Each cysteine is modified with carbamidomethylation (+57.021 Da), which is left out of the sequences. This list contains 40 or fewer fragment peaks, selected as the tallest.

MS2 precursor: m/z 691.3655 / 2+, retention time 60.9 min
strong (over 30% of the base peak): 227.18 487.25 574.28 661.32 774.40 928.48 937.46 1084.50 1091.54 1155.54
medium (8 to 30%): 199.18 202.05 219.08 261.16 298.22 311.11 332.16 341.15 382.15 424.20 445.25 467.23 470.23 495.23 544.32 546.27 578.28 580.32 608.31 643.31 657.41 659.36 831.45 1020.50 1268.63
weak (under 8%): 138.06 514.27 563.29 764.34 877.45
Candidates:
1) LLAM(ox)YLSSPENK | near certain, 99%
PTMs: oxidation on M4; Theoretical neutral mass: 1380.6959 Da; Share of listed intensity explained: 88%; Bond coverage: 9 of 11; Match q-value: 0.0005; Protein match: Coatomer subunit epsilon-1 (At1g30630, Q9SA78)
Peak labels: 937.46 y8, 487.25 y4, 774.40 y7, 1155.54 y10, 661.32 y6, 1091.54 y10-CH4SO, 1084.50 y9, 227.18 b2, 574.28 y5, 199.18 a2, 261.16 y2, 298.22 b3, 608.31 b5, 495.23 internal LAM(ox)Y, 445.25 b4, 1020.50 y9-CH4SO, 382.15 internal AM(ox)Y, 470.23 y4-NH3, 332.16 internal LAM(ox), 219.08 internal AM(ox), 578.28 y10^2, 341.15 internal PEN, 544.32 b5-CH4SO, 580.32 a5, 659.36 precursor-CH4SO^2, 546.27 y10-CH4SO^2, 643.31 y6-H2O, 311.11 internal M(ox)Y, 1268.63 y11, 877.45 b8-H2O

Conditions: Sample origin: Arabidopsis thaliana. The protein sample was treated with trypsin for digestion. The spectra were recorded on TripleTOF 5600.